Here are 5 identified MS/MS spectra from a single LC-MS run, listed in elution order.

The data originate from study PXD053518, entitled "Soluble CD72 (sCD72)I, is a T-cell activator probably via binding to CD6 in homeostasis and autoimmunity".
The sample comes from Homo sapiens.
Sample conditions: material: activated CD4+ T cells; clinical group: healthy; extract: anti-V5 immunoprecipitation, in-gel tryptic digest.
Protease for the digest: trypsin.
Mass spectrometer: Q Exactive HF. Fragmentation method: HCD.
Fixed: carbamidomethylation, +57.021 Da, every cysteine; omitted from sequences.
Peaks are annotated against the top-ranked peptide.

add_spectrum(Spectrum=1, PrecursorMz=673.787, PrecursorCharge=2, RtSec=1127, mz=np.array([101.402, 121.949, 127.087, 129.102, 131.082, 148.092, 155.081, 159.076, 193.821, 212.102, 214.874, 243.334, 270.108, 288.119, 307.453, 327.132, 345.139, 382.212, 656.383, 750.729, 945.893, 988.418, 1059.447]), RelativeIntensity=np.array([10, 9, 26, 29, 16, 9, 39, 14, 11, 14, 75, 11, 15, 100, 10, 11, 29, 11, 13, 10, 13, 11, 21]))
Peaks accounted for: 345.139 -> y_4, 988.418 -> y_10, 159.076 -> b_2 +AS, 288.119 -> b_3 +E, 1059.447 -> b_11, 327.132 -> y_4-H2O, 270.108 -> b_3-H2O, 131.082 -> a_2, 127.087 -> int. GP-CO, 155.081 -> int. GP, 212.102 -> int. GPG
Possible sequences:
- ASEAKEGEEAGPGD | 0.90
Mods: none; Molecular formula: C53H83N15O26; Cleavages seen: 5 of 13; Protein: Hsp90 co-chaperone Cdc37 (CDC37, Q16543)

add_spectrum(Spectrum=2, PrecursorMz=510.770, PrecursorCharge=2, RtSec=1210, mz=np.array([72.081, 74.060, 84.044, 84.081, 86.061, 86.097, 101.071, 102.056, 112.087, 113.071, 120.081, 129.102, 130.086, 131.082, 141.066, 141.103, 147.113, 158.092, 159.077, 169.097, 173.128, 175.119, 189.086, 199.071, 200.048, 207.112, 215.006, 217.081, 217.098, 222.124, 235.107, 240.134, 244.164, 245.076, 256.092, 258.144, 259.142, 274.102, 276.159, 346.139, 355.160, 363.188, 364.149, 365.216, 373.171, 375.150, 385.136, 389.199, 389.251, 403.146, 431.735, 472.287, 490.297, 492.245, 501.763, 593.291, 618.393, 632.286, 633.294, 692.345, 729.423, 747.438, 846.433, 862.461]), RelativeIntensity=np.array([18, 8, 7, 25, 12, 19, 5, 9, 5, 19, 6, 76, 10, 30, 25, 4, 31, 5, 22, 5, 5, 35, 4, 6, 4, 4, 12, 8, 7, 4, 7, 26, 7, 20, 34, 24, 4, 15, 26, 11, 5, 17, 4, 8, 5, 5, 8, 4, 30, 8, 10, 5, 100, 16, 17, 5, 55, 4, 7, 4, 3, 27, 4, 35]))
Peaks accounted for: 175.119 -> y_1 +R, 389.251 -> y_3 +LT, 490.297 -> y_4 +T, 618.393 -> y_5 +K, 747.438 -> y_6 +E, 862.461 -> y_7 +D, 431.735 -> y_7 2+, 159.077 -> b_2 +GT, 274.102 -> b_3 +D, 403.146 -> b_4 +E, 632.286 -> b_6 +KT, 158.092 -> y_1-NH3, 259.142 -> y_2-NH3, 472.287 -> y_4-H2O, 729.423 -> y_6-H2O, 365.216 -> y_6-H2O 2+, 141.066 -> b_2-H2O, 256.092 -> b_3-H2O, 385.136 -> b_4-H2O, 131.082 -> a_2, 375.150 -> a_4, 501.763 -> prec-H2O 2+, 189.086 -> int. TD-CO, 199.071 -> int. TD-H2O, 217.081 -> int. TD, 240.134 -> int. EK-H2O, 245.076 -> int. DE, 258.144 -> int. EK, 355.160 -> int. DEK-H2O, 373.171 -> int. DEK, 74.060 -> Imm-T, 84.044 -> Imm-E-H2O, 84.081 -> Imm-K-NH3, 86.097 -> Imm-L/I, 102.056 -> Imm-E, 112.087 -> Imm-R-NH3
Possible sequences:
- GTDEKTLTR | 0.99
Mods: none; Molecular formula: C41H73N13O17; Cleavages seen: 6 of 8; Protein: Annexin A6 (ANXA6, P08133)

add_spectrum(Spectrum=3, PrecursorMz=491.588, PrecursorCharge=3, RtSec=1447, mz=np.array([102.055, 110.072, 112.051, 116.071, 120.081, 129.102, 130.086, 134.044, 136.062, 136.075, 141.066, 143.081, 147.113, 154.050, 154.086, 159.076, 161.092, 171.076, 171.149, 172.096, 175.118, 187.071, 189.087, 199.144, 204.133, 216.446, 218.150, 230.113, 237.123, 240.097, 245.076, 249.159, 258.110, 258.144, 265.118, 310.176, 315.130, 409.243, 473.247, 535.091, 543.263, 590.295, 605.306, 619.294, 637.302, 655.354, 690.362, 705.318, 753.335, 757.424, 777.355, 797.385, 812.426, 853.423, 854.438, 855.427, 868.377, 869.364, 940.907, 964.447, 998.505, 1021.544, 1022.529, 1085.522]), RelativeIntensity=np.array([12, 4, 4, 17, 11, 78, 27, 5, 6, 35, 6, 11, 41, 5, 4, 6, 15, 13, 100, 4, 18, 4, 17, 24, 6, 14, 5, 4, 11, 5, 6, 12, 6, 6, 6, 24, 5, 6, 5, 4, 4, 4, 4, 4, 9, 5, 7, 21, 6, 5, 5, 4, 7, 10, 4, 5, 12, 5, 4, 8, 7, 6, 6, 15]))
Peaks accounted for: 147.113 -> y_1 +K, 310.176 -> y_2 +Y, 409.243 -> y_3 +V, 812.426 -> y_6 +QM[Oxidation]K, 998.505 -> y_8 +GE, 1085.522 -> y_9 +S, 543.263 -> y_9 2+, 637.302 -> y_11 2+ +ST, 199.144 -> b_2 +VV, 129.102 -> y_1-H2O, 130.086 -> y_1-NH3, 605.306 -> y_11-CH4SO 2+, 171.149 -> a_2, 315.130 -> int. GEQ, 102.055 -> Imm-E, 136.075 -> Imm-Y
Possible sequences:
- VVSTSGEQM[Oxidation]KVYK selected as M+1 | 0.99
Mods: oxidation on M9; Molecular formula: C63H106N16O22S; Cleavages seen: 7 of 12; Protein: DNA-binding protein Ikaros (IKZF1, Q13422)

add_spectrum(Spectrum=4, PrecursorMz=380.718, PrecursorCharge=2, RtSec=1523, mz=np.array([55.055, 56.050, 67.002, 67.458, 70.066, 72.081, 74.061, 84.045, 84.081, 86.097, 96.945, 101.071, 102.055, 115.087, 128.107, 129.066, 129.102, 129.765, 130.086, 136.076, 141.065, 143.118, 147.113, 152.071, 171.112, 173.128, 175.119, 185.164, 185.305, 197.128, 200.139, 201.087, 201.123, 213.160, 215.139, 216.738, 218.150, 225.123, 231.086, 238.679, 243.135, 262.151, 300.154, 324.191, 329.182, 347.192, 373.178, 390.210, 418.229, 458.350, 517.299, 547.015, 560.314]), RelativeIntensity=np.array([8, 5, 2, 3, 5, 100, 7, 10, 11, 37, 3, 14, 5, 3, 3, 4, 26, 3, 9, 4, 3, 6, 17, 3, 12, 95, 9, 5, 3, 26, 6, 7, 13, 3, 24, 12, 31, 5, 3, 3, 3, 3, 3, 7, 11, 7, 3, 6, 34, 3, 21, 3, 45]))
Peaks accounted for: 147.113 -> y_1 +K, 218.150 -> y_2 +A, 347.192 -> y_3 +E, 418.229 -> y_4 +A, 517.299 -> y_5 +V, 243.135 -> b_2 +EL, 129.102 -> y_1-H2O, 130.086 -> y_1-NH3, 200.139 -> y_2-H2O, 201.123 -> y_2-NH3, 329.182 -> y_3-H2O, 225.123 -> b_2-H2O, 324.191 -> b_3-H2O, 102.055 -> a_1, 215.139 -> a_2, 143.118 -> int. VA-CO, 171.112 -> int. VA, 185.164 -> int. LV-CO, 201.087 -> int. AE, 213.160 -> int. LV, 300.154 -> int. VAE, 72.081 -> Imm-V, 84.045 -> Imm-E-H2O, 84.081 -> Imm-K-NH3, 86.097 -> Imm-L/I
Possible sequences:
- ELVAEAK selected as M+1 | 0.99
Mods: none; Molecular formula: C33H58N8O12; Cleavages seen: 5 of 6; Protein: Serine/threonine-protein kinase 10 (STK10, O94804)

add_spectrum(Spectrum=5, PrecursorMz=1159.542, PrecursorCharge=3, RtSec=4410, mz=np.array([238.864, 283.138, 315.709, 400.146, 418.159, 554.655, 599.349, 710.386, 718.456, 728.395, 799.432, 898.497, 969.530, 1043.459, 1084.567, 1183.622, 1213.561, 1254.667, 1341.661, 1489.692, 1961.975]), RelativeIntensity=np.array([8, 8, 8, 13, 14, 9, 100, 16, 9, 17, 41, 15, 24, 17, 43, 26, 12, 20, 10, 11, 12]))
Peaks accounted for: 599.349 -> y_6, 728.395 -> y_7 +E, 799.432 -> y_8 +A, 898.497 -> y_9 +V, 969.530 -> y_10 +A, 1084.567 -> y_11 +D, 1183.622 -> y_12 +V, 1254.667 -> y_13 +A, 418.159 -> b_5, 1043.459 -> b_11, 710.386 -> y_7-H2O, 400.146 -> b_5-H2O, 283.138 -> int. PAN
Possible sequences:
- GGSSEPGTELQTTEQQAGASASM[Oxidation]AVDAVAEPANAVK selected as M+1 | 0.85
- anything else | 0.15
Mods: oxidation on M23; Molecular formula: C141H231N41O59S; Cleavages seen: 10 of 35; Protein: E3 ubiquitin-protein ligase RNF213 (RNF213, Q63HN8)